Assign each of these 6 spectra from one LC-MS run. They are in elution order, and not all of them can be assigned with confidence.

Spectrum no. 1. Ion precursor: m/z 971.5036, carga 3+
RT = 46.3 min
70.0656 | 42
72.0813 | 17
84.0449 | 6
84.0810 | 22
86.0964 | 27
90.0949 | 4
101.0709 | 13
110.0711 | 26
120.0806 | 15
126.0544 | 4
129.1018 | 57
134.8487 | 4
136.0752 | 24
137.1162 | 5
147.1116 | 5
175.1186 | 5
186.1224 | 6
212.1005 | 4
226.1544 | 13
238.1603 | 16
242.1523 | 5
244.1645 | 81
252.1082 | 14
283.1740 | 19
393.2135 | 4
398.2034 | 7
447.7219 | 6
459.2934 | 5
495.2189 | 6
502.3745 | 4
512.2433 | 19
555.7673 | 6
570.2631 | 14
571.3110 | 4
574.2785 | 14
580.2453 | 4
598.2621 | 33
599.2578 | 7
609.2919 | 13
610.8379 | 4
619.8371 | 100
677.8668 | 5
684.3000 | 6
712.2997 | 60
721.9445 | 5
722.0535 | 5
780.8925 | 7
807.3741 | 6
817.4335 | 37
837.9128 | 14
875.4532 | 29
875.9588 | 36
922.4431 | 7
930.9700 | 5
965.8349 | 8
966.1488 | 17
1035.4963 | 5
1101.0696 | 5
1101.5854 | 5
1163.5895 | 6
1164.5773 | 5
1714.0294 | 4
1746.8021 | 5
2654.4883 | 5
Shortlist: {"(pyro)-QTFTHNPLLQPGKDNPPNIPSSSSKPK": "90%"}
Chemical formula: C129H202N36O41; Protein: Mitochondrial inner membrane protein OXA1L (OXA1L, Q15070); Location: 399-425; Neutral mass: 2911.489 Da; Order not shown by the fragments: Q1-H5, P7-L8, L9-Q10, P11-D14, P17-I19, P20-S23, S24-K25
Assigned peaks:
mz,ion
70.07,imm(P)
84.04,a1
84.08,imm(K-NH3)
86.10,imm(L/I)
101.07,imm(Q)
110.07,imm(H)
120.08,imm(F)
129.10,y1-H2O
147.11,y1
186.12,GK internal
212.10,NP internal
226.15,y2-H2O
244.16,y2
252.11,HN internal
283.17,PGK internal
398.20,PGKD internal
459.29,y4
512.24,PGKDN internal
570.26,a5
571.31,y11^2
574.28,PSSSSK internal
580.25,b5-H2O
598.26,b5
609.29,PGKDNP internal
610.84,y12-H2O^2
619.84,y12^2
712.30,b6
780.89,b14^2
817.43,y8
837.91,b15^2
875.45,y17^2
875.96,y17^2 13C
922.44,b8
930.97,y18-NH3^2
965.83,precursor-NH3^3
1163.59,b10

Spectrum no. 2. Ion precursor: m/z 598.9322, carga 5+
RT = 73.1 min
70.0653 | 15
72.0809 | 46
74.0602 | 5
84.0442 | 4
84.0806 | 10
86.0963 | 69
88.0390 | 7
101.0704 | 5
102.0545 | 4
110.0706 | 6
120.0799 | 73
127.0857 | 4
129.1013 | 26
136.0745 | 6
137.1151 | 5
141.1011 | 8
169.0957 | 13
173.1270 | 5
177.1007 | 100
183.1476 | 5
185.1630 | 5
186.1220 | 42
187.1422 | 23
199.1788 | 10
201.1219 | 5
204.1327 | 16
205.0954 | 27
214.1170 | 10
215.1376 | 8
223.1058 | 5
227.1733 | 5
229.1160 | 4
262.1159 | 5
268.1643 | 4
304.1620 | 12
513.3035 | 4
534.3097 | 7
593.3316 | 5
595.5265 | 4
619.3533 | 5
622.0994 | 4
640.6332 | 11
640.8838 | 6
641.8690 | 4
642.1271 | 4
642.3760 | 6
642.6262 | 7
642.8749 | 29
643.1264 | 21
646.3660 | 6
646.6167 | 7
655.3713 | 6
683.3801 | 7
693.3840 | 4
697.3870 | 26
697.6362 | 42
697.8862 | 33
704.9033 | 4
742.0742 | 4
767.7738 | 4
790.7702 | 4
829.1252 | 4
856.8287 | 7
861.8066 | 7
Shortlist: {"GFGFVLFKDAASVDKVLELKEHKLDGK": "90%"}
Chemical formula: C139H220N34O39; Protein: Heterogeneous nuclear ribonucleoprotein D-like (HNRNPDL, O14979); Location: 190-216; Neutral mass: 2989.625 Da; Order not shown by the fragments: G1-F2, F4-L6, F7-K15, L17-E18, L19-E21, H22-D25
Assigned peaks:
mz,ion
72.08,imm(V)
74.06,y1^2
84.04,imm(E-H2O)
84.08,imm(K-NH3)
86.10,imm(L/I)
88.04,imm(D)
102.05,imm(E)
110.07,imm(H)
120.08,imm(F)
129.10,y1-H2O
177.10,a2
186.12,y2-H2O
201.12,LD-CO internal
204.13,y2
205.10,b2
229.12,LD internal
262.12,b3
304.16,GFV internal
534.31,y9^2
595.53,precursor-NH3^5
646.37,y11-H2O^2
655.37,y11^2
697.39,y6
704.90,y12^2
790.77,y21^3

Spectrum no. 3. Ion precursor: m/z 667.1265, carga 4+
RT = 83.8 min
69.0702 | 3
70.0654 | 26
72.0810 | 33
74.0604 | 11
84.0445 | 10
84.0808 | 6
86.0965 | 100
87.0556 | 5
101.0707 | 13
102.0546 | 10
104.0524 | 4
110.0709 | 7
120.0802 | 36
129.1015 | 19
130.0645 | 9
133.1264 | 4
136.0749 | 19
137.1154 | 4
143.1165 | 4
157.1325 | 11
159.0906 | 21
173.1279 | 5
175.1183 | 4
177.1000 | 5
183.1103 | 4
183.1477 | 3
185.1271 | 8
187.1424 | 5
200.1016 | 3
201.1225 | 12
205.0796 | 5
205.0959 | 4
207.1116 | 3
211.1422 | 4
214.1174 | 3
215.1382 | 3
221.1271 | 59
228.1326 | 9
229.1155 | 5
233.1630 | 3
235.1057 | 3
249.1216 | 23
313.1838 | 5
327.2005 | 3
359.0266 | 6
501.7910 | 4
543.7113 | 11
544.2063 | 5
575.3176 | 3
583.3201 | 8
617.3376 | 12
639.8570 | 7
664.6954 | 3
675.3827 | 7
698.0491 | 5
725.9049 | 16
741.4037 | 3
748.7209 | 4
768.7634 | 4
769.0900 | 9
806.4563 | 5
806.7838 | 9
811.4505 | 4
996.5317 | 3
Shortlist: {"TFINVVKNEGITALYSGLKPTMIR": "90%"}
Chemical formula: C121H201N31O34S; Protein: Mitochondrial ornithine transporter 1 (SLC25A15, Q9Y619); Location: 252-275; Neutral mass: 2664.477 Da; Order not shown by the fragments: T1-F2, N4-V5, K7-I11, S16-K19, P20-I23
Assigned peaks:
mz,ion
70.07,imm(P)
72.08,imm(V)
74.06,a1
84.04,imm(E-H2O)
84.08,imm(K-NH3)
86.10,imm(L/I)
87.06,imm(N)
102.05,imm(E)
104.05,imm(M)
120.08,imm(F)
136.07,imm(Y)
157.13,AL-CO internal
175.12,y1
185.13,AL internal
187.14,IT-CO internal
214.12,NV internal
215.14,IT internal
221.13,a2
228.13,IN internal
249.12,b2
313.18,NVV internal
327.20,INV internal
501.79,y9^2
575.32,b5
583.32,y10^2
617.34,y5
639.86,y11^2
664.70,y18^3
675.38,y12^2
725.90,y13^2
768.76,y21^3
806.46,y22^3
806.78,y22^3 13C
996.53,y18^2

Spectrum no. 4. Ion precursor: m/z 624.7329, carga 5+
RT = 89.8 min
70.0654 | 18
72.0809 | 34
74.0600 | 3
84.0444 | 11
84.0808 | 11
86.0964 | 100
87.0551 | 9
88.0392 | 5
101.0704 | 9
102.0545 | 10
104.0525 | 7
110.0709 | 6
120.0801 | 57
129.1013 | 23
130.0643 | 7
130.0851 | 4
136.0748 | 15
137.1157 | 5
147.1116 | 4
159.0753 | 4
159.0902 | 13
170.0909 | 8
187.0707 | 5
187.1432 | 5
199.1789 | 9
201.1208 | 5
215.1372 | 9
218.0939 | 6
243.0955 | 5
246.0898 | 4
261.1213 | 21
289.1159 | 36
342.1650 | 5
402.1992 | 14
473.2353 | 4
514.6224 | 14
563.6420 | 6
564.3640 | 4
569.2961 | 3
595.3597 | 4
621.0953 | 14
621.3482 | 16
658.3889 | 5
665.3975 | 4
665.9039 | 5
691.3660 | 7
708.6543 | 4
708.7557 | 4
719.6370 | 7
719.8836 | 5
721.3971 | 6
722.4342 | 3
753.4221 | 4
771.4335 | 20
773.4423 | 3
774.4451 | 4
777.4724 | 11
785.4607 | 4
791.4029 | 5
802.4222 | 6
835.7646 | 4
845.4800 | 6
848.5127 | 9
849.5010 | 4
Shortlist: {"NMIKEVDEDFDSKLSFREFLLIFRK": "60%"}
Neutral mass: 3118.628 Da
Assigned peaks:
mz,ion
72.08,imm(V)
74.06,y1^2
84.04,imm(E-H2O)
84.08,imm(K-NH3)
86.10,imm(L/I)
87.06,a1
88.04,imm(D)
102.05,imm(E)
104.05,imm(M)
120.08,imm(F)
129.10,y1-H2O
130.09,y1-NH3
147.11,y1
218.09,a2
246.09,b2
595.36,y14^3
802.42,y19^3

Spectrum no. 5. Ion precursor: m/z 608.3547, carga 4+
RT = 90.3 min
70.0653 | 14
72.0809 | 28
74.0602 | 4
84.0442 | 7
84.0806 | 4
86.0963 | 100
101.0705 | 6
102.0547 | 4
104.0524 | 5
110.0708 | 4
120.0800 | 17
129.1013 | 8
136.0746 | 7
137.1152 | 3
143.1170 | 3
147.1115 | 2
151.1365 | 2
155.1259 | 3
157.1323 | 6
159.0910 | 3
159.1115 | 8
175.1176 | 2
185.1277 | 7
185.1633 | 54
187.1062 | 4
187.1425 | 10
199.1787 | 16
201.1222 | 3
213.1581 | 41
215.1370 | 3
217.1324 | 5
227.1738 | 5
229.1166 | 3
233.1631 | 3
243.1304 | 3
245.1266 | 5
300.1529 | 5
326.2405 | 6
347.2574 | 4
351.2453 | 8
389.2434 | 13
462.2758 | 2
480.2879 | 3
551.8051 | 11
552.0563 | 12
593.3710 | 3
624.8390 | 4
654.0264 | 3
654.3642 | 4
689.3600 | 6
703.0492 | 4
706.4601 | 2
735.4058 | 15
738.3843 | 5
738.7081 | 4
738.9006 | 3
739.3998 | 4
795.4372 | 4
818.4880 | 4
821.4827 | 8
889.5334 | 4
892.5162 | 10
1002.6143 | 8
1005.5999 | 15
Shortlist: {"LIPFLEKLVELNEDVRPHIR": "99%"}
Chemical formula: C112H184N30O30; Protein: CTD small phosphatase-like protein 2 (CTDSPL2, Q05D32); Location: 435-454; Neutral mass: 2429.390 Da; Order not shown by the fragments: L5-K7, L11-D14, V15-I19
Assigned peaks:
mz,ion
70.07,imm(P)
72.08,imm(V)
84.04,imm(E-H2O)
84.08,imm(K-NH3)
86.10,imm(L/I)
102.05,imm(E)
110.07,imm(H)
120.08,imm(F)
175.12,y1
185.16,LV-CO internal
199.18,a2
201.12,VE-CO internal
213.16,LV internal
215.14,LE-CO internal
217.13,PF-CO internal
227.17,b2
229.12,VE internal
243.13,LE internal
245.13,PF internal
389.24,y6^2
551.81,y18^4
552.06,y18^4 13C
624.84,y10^2
654.03,y16^3
654.36,y16^3 13C
689.36,y11^2
703.05,y17^3
735.41,y18^3
738.90,y12^2
739.40,y12^2 13C
795.44,y13^2

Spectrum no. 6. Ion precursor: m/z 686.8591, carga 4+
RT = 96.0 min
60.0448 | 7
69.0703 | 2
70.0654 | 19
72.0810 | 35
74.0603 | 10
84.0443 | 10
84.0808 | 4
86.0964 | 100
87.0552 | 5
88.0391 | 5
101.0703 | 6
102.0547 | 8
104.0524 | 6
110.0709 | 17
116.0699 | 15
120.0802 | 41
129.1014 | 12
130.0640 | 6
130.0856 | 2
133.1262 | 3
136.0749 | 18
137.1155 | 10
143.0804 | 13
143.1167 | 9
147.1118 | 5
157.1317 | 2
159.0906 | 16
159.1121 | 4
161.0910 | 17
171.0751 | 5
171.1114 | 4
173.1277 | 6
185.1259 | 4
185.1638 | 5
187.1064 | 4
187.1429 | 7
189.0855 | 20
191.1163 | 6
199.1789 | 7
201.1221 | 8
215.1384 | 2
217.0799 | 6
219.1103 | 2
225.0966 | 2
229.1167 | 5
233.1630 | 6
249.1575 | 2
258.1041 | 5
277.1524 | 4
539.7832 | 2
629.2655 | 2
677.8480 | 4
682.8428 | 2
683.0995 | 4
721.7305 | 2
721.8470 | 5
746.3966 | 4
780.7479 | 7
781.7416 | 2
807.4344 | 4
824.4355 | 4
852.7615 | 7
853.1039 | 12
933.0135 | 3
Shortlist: {"STSESFIQHIVSLVHHVKEQYFK via the M+1 peak": "50%", "STSESFIQ(deam)HIVSLVHHVKEQYFK": "10%"}
Neutral mass: 2743.407 Da (M+1 peak)
Assigned peaks, taking the likeliest candidate:
mz,ion
60.04,a1
72.08,imm(V)
74.06,y1^2
84.04,imm(E-H2O)
84.08,imm(K-NH3)
86.10,imm(L/I)
101.07,imm(Q)
102.05,imm(E)
110.07,imm(H)
120.08,imm(F)
129.10,y1-H2O
130.09,y1-NH3
136.07,imm(Y)
147.11,y1
159.11,VS-CO internal
161.09,a2
171.08,b2-H2O
173.13,SL-CO internal
187.11,VS internal
189.09,b2
201.12,SL internal
217.08,SE internal
258.10,b3-H2O
277.15,y2-NH3
539.78,y8^2
807.43,y13^2

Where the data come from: Sample organism: Homo sapiens. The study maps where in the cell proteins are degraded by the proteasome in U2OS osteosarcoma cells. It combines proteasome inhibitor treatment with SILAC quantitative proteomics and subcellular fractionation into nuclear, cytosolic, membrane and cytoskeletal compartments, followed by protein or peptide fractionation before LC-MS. Recorded for this sample: strain: U2OS; material: cells; method: SILAC labelling, Q Exactive. Peptides were generated by digestion with trypsin. Fragmentation = HCD.